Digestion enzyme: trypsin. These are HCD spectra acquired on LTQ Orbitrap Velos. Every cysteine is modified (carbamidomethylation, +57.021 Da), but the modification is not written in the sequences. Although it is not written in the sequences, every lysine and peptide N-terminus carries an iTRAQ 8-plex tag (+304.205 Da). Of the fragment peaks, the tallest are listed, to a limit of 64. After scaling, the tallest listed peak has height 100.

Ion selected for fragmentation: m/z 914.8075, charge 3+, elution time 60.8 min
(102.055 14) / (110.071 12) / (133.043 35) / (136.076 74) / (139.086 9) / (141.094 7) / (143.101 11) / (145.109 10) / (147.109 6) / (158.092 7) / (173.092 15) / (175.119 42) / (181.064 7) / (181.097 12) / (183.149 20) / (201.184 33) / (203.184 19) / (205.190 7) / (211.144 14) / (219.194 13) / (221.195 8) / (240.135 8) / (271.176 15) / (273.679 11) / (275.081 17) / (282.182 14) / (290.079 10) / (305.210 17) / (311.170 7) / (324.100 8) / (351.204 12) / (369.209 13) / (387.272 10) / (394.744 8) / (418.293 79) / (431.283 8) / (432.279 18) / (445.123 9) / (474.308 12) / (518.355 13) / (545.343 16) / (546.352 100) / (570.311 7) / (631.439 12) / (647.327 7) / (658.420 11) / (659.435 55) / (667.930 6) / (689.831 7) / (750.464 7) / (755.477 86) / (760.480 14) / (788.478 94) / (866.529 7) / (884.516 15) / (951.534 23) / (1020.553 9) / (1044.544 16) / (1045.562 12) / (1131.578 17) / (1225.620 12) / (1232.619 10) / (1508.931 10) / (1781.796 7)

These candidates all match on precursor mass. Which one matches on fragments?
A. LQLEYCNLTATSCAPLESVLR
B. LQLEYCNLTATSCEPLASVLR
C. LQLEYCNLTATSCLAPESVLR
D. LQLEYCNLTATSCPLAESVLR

B. Per candidate, the matched b and y ions number 13 for A, 16 for B, 13 for C and 13 for D.

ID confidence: very high
Assigned peaks: 175.119 [y1], 387.272 [y3], 474.308 [y4], 545.343 [y5], 658.420 [y6], 755.477 [y7], 884.516 [y8], 1044.544 [y9], 1131.578 [y10], 1232.619 [y11], 418.293 [b1], 546.352 [b2], 659.435 [b3], 788.478 [b4], 951.534 [b5], 1225.620 [b7], 158.092 [y1-NH3], 271.176 [y2-NH3], 518.355 [a2], 631.439 [a3], 760.480 [a4], 173.092 [internal TA], 183.149 [internal PL-CO], 211.144 [internal PL], 275.081 [internal CN], 282.182 [internal PLA], 290.079 [internal CE], 324.100 [internal YC], 369.209 [internal PLAS], 102.055 [immonium E], 133.043 [immonium C(cam)], 136.076 [immonium Y], 305.210 [intact tag], 1045.562 [y9 isotope]